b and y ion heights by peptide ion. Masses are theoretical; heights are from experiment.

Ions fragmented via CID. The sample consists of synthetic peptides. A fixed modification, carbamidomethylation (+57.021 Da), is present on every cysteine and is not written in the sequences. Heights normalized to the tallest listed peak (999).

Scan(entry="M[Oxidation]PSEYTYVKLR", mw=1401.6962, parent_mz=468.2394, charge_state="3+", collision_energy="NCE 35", ions={175.119: (35, "y1"), 208.653: (12, "y3^2"), 245.095: (185, "b2"), 258.187: (90, "y4^2"), 288.203: (120, "y2"), 332.127: (17, "b3"), 339.719: (332, "y5^2"), 390.242: (449, "y6^2"), 416.298: (282, "y3"), 471.774: (256, "y7^2"), 515.366: (257, "y4"), 536.295: (252, "y8^2"), 558.258: (7, "b9^2"), 579.811: (616, "y9^2"), 614.800: (33, "b10^2"), 624.233: (35, "b5"), 628.338: (999, "y10^2"), 678.430: (118, "y5"), 725.281: (62, "b6"), 779.477: (46, "y6"), 888.344: (31, "b7"), 942.541: (14, "y7"), 987.413: (9, "b8"), 1071.583: (2, "y8"), 1115.508: (1, "b9"), 1158.615: (2, "y9")})

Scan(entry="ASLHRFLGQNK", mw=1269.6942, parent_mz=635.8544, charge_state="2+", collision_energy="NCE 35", ions={261.156: (141, "y2"), 272.160: (125, "b3"), 280.164: (18, "y5^2"), 283.164: (22, "b5^2"), 389.214: (44, "y3"), 409.219: (72, "b4"), 413.240: (51, "b7^2"), 441.751: (26, "b8^2"), 446.236: (512, "y4"), 500.278: (271, "y8^2"), 505.780: (212, "b9^2"), 556.820: (295, "y9^2"), 559.320: (182, "y5"), 562.802: (999, "b10^2"), 565.320: (305, "b5"), 600.336: (245, "y10^2"), 706.388: (226, "y6"), 712.389: (199, "b6"), 825.473: (951, "b7"), 862.489: (251, "y7"), 882.494: (228, "b8"), 999.548: (176, "y8"), 1010.553: (397, "b9"), 1112.632: (15, "y9"), 1124.596: (210, "b10"), 1199.664: (3, "y10")})

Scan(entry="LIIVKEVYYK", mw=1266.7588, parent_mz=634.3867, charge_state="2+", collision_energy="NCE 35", ions={227.175: (173, "b2"), 284.215: (1, "b5^2"), 310.176: (62, "y2"), 340.259: (135, "b3"), 351.179: (1, "y5^2"), 398.271: (1, "b7^2"), 415.226: (70, "y6^2"), 439.328: (50, "b4"), 464.761: (56, "y7^2"), 473.239: (88, "y3"), 479.802: (2, "b8^2"), 521.303: (999, "y8^2"), 561.334: (3, "b9^2"), 567.423: (11, "b5"), 572.308: (97, "y4"), 577.845: (195, "y9^2"), 696.465: (59, "b6"), 701.350: (269, "y5"), 795.534: (64, "b7"), 829.445: (475, "y6"), 928.514: (464, "y7"), 958.597: (89, "b8"), 1041.598: (478, "y8"), 1121.661: (82, "b9"), 1154.682: (8, "y9")})